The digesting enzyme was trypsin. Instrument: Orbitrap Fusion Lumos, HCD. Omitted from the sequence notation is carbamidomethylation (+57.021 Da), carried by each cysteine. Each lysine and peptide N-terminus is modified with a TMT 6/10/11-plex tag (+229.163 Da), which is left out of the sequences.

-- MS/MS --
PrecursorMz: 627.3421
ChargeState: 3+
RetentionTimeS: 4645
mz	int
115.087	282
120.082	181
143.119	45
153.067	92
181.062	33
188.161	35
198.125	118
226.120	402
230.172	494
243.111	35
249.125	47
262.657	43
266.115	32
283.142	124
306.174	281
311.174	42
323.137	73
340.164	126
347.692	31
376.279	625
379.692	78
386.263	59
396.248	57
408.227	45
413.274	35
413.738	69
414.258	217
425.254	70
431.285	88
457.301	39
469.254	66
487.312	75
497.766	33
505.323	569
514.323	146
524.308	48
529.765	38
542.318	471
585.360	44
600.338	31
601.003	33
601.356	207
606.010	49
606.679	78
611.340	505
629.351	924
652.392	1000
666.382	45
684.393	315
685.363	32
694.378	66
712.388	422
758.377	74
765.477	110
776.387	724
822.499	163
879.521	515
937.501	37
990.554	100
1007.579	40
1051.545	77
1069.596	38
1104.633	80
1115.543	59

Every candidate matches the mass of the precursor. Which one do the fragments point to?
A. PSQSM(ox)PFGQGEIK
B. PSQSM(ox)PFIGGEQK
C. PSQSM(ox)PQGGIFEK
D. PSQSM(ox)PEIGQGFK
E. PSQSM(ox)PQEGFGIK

(C)

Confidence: secure
Peak assignments: 652.392 y3 | 629.351 b4 | 776.387 b5 | 376.279 y1 | 505.323 y2 | 879.521 y6 | 611.340 b4-H2O | 230.172 whole tag | 542.318 b3 | 712.388 b5-CH4SO | 226.120 PQ internal | 414.258 b2 | 601.356 a4 | 120.082 imm F | 822.499 y5 | 514.323 a3 | 340.164 PQGG internal | 283.142 PQG internal | 198.125 PQ-CO internal | 765.477 y4 | 990.554 y7-NH3 | 1104.633 y8 | 1051.545 b9-CH4SO | 487.312 y2-H2O | 758.377 b5-H2O | 386.263 a2 | 1115.543 b9 | 396.248 b2-H2O | 606.010 precursor-CH4SO+++ | 524.308 b3-H2O | 1007.579 y7 | 937.501 b7-CH4SO | 243.111 QGG internal